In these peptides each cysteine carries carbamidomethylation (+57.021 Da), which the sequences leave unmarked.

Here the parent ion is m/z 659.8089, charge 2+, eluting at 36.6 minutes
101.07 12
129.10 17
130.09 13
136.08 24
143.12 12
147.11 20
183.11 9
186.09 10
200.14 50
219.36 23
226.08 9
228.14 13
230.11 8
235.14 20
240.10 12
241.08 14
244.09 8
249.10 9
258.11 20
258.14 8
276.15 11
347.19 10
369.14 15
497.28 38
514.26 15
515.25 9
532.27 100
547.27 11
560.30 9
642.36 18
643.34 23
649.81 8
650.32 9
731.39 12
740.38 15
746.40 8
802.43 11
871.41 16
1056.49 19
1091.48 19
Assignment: NIEENASADVEK
Conf.: fairly confident, 90%
Precursor mass error: -1.2 ppm; Matched intensity: 22%; Bond coverage: 3 of 11; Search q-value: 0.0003; Order taken from the database: N1-I2, E3-V10
Fragment assignments: 200.14 a2 | 147.11 y1 | 1091.48 y10 | 129.10 y1-H2O | 130.09 y1-NH3 | 228.14 b2 | 276.15 y2 | 258.14 y2-H2O
Further peaks fit a co-eluting peptide: QEQEAALAEAEK, charge 2, m/z 658.82; its peaks: 258.11 b2 | 347.19 y3 | 547.27 y5 | 731.39 y7 | 802.43 y8

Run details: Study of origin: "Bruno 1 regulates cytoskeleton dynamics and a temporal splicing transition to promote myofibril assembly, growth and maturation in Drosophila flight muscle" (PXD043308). Material from Drosophila melanogaster was analysed. Sample conditions: material: flight muscle. The digest was prepared with trypsin. MS instrument: Q Exactive HF | fragmentation: HCD.